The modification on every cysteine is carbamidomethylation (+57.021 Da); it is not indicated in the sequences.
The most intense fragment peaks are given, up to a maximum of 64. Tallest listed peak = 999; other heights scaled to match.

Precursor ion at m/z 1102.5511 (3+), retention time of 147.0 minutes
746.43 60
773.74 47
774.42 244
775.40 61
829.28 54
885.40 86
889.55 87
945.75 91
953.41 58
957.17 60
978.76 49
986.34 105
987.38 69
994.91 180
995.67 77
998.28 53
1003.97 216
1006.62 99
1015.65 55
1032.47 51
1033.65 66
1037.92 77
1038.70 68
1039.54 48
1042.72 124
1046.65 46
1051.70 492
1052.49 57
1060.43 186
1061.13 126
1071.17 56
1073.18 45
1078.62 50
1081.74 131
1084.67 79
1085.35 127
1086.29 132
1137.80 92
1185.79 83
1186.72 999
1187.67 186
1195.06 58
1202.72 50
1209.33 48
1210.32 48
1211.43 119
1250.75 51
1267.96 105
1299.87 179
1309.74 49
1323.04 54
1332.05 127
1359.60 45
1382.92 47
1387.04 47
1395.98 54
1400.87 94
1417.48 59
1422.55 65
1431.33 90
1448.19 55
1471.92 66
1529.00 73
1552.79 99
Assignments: 774.42 [y(6)], 1186.72 [y(10)], 1299.87 [y(11)], 1400.87 [y(12)], 1471.92 [y(13)], 1529.00 [y(14)], 1006.62 [y(18)^2+], 1137.80 [y(20)^2+], 1211.43 [y(21)^2+], 1267.96 [y(22)^2+], 1332.05 [y(23)^2+], 1395.98 [y(24)^2+], 1431.33 [y(25)^2+], 885.40 [b(8)], 1032.47 [b(9)], 1003.97 [b(18)^2+], 1060.43 [b(19)^2+], 1209.33 [b(22)^2+], 1448.19 [b(26)^2+], 1081.74 [y(9)-18], 994.91 [b(18)-18^2+], 1051.70 [b(19)-18^2+], 889.55 [y(7) or b(15)^2+], 775.40 [y(6) isotope], 1187.67 [y(10) isotope]
Putative IDs: {"DESLAQQLFDFHNMTGATLSPIDSYLLLR[Label:13C(6)15N(4)]": 0.99}
Formula: C141[13C]6H227N33[15N]4O47S
Monoisotopic mass: 3304.6313 Da
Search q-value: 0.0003
Protein's organism: Staphylococcus aureus

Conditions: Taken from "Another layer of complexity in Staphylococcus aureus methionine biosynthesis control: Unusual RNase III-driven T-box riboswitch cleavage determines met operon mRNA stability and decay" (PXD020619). Origin (species): Staphylococcus aureus subsp. aureus str. Newman. Proteolysis was carried out with trypsin. Ions fragmented via CID. Fragment tolerance: 0.5 m/z.